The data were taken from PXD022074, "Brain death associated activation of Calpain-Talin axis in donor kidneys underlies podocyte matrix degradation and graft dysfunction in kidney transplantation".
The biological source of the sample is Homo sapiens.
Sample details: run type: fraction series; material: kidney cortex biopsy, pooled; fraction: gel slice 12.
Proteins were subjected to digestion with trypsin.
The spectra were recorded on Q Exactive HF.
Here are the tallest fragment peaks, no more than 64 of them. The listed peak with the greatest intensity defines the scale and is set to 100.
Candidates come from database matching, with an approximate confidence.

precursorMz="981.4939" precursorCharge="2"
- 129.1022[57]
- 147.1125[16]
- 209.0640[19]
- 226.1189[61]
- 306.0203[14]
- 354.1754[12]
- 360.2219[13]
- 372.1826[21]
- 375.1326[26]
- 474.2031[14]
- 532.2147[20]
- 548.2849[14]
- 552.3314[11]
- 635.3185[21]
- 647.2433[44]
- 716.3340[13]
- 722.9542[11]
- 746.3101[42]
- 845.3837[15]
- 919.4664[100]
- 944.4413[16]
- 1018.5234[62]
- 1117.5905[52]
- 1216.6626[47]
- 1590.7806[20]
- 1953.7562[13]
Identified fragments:
147.11,y1
360.22,y4
548.28,y6
635.32,y7
919.47,y11
1018.52,y12
1117.59,y13
1216.66,y14
1590.78,y17
372.18,b3
532.21,b4
647.24,b5
746.31,b6
845.38,b7
944.44,b8
129.10,y1-H2O
354.18,b3-H2O
375.13,C(cam)DV internal
Best candidate: (ac)-SNKC(cam)DVVVVGGGISGMAAAK
Conf.: 0.99
Modified residues: acetylation on the N-terminus and carbamidomethylation on C4
Elemental formula: C81H140N24O28S2
Explained intensity: 79%
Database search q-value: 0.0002
Protein match: Amine oxidase [flavin-containing] B (MAOB, P27338)
Residues: 2-21
Species: Homo sapiens